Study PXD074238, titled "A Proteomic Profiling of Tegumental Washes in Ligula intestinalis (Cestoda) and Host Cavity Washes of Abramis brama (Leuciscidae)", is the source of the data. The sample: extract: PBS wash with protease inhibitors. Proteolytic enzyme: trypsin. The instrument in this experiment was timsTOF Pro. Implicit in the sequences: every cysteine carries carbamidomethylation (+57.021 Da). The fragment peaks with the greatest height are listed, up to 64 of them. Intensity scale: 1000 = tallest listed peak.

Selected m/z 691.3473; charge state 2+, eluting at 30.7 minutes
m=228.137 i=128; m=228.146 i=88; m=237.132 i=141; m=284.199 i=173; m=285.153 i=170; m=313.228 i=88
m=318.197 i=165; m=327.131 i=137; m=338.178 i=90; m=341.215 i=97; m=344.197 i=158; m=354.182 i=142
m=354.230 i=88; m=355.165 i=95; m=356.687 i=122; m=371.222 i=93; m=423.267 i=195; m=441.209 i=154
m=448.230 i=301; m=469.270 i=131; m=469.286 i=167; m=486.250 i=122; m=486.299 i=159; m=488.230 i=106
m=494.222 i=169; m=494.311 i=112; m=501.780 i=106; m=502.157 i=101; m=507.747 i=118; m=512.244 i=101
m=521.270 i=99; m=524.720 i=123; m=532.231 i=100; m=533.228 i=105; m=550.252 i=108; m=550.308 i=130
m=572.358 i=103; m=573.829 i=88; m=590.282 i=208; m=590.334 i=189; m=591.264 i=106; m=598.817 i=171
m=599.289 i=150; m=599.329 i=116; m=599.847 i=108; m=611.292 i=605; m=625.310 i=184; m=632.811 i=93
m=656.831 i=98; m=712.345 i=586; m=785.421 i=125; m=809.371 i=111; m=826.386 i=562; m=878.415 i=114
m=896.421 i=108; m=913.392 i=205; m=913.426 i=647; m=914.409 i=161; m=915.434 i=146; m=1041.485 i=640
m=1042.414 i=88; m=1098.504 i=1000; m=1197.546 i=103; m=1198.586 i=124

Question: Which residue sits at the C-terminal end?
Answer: R, that is, arginine.

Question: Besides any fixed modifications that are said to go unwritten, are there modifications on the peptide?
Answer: No.

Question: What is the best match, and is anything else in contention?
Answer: ALVGQSNTYMAAR (secure)

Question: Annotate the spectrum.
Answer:
mz,ion
1098.504,y10
913.426,y8
1041.485,y9
611.292,y5
712.345,y6
826.386,y7
448.230,y4
590.282,y11-H2O++
284.199,b3
285.153,internal VGQ
599.289,y11++
469.270,b5
809.371,y7-NH3
1197.546,y11
512.244,y9-H2O++
341.215,b4
228.146,y2-H2O

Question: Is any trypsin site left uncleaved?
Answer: None present.

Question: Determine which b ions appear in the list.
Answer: b3, b4 and b5.

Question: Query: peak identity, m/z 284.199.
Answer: For m/z 284.199, the assignment is b3: the first 3 residues (ALV), charge 1+.